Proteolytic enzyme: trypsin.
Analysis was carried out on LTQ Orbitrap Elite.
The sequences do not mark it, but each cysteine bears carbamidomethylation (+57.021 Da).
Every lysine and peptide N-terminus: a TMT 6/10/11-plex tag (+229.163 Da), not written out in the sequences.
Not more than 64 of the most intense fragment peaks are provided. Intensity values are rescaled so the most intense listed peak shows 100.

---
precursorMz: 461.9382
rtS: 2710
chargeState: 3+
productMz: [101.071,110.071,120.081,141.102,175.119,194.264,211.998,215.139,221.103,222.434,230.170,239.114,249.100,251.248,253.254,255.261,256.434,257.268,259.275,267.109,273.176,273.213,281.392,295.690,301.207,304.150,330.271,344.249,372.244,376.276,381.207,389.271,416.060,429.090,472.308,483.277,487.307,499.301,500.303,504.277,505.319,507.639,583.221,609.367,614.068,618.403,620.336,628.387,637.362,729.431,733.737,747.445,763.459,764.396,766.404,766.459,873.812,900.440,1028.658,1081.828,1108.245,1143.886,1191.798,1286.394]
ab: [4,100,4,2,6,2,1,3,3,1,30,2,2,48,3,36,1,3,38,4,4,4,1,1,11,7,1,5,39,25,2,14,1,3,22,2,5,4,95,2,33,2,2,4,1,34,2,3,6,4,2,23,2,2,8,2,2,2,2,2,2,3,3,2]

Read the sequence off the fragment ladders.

With m/z 461.9382 and charge 3+, the precursor has a neutral mass of 1382.793 Da.

Reading from the C-terminal end, the y series starts at water plus a proton (19.018):
y1 376.276: +357.258 = K(+229.16)
y2 505.319: +129.043 = E
y3 618.403: +113.084 = L/I
y4 747.445: +129.042 = E
From the last y ion up to MH+: 636.36 = residues left unassigned

Reading the b ions from the N-terminus, with a proton (1.007) as the start:
b1 301.207: +300.200 = A with the terminal +229.16
b2 372.244: +71.037 = A
b3 500.303: +128.059 = Q
b4 637.362: +137.059 = H
b5 766.404: +129.042 = E
Gap from the last b ion to MH+ - H2O: 599.39 = residues left unassigned

The match is the peptide AAQHELEK. Its calculated mass is 1382.792 Da. The steps do not tell L from I, so the letters chosen there are not shown by the ladders.

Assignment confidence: 99%
Peak assignments:
immonium Q 101.071
immonium H 110.071
whole tag 230.170
internal-HE-CO 239.114
internal-HE-H2O 249.100
internal-HE 267.109
a1 273.213
b1 301.207
a2 344.249
b2 372.244
y1 376.276
a3 472.308
b3-NH3 483.277
y2-H2O 487.307
b3 500.303
y2 505.319
a4 609.367
y3 618.403
b4-NH3 620.336
b4 637.362
y4-H2O 729.431
y4 747.445
b5 766.404